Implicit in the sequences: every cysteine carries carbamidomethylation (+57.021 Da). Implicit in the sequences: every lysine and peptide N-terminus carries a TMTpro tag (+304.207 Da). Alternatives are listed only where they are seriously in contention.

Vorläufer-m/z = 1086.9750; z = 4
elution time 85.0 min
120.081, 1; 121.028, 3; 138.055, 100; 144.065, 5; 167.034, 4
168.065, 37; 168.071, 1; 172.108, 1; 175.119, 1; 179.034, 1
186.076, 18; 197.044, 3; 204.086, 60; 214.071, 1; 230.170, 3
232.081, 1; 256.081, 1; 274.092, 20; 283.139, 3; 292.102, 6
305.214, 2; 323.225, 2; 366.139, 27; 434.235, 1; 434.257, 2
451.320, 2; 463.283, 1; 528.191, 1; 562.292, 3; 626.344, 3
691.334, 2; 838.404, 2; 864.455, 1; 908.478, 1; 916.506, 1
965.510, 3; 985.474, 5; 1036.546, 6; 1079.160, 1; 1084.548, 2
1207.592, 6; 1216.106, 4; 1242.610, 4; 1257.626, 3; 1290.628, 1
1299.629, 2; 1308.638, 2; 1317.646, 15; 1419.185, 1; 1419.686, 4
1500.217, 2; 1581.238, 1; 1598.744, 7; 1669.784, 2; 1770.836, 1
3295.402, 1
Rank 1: EN(+1913.68)LTAPGSDSAVFFEQGTTR
Match confidence: probable
Molecular formula: C172[13C]7H283N31[15N]2O90; Calculated monoisotopic mass: 4343.8758 Da; Bonds covered: 12 of 19; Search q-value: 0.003; Taxon: Homo sapiens; Measured neutral mass: 4343.871 Da; Order not shown by the fragments: N2-L3, P6-D9, S10-A11, G17-T19
Fragment ions: {"y1+": 175.12, "y4+": 434.24, "y5+": 562.29, "y6+": 691.33, "y7+": 838.40, "y8+": 985.47, "y9+": 1084.55, "y11+": 1242.61, "y15+": 1598.74, "y16+": 1669.78, "y17+": 1770.84, "b1+": 434.26, "ox HexNAc fragment": 138.06, "ox HexNAc fragment": 144.07, "ox HexNAc-2H2O": 168.07, "ox HexNAc-H2O": 186.08, "ox HexNAc": 204.09, "ox NeuAc-H2O": 274.09, "ox NeuAc": 292.10, "ox HexHexNAc": 366.14, "ox Hex2HexNAc": 528.19, "Y0++": 1216.11, "Y1++": 1317.65, "Y2++": 1419.19, "Y3++": 1500.22, "Y4++": 1581.24, "imm. F": 120.08, "tag ion": 305.21, "Y2++ M+1": 1419.69}

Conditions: Species of origin: Homo sapiens. The sample was digested using trypsin. Fragmentation by HCD; spectra measured on Orbitrap Exploris 480.